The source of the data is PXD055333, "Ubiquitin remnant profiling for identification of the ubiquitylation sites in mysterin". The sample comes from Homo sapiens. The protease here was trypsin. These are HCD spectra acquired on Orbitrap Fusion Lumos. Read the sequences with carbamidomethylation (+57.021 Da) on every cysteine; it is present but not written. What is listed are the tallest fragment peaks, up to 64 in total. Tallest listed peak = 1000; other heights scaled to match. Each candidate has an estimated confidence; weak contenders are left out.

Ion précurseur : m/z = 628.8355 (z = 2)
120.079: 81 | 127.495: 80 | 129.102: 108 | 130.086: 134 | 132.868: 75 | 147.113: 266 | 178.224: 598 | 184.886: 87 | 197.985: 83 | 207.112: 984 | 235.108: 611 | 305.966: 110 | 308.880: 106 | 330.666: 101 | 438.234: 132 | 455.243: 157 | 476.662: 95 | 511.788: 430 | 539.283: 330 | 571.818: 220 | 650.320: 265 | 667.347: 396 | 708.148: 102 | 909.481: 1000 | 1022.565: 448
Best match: SFIK[+114.0429]QTYQK, probability 99%
Elemental formula: C57H89N15O17
Calculated mass: 1255.6561 Da
Error: +0.3 ppm
Intensity explained: 76%
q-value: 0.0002
Measured neutral mass: 1255.656 Da
Stretches of unproven order: S1-F2, Y7-Q8
Interpreted peaks: F immonium at 120.08, y_1-H2O at 129.10, y_1-NH3 at 130.09, y_1 at 147.11, a_2 at 207.11, b_2 at 235.11, y_3 at 438.23, y_6++ at 455.24, y_7++ at 511.79, y_4 at 539.28, y_5-NH3 at 650.32, y_5 at 667.35, y_6 at 909.48, y_7 at 1022.57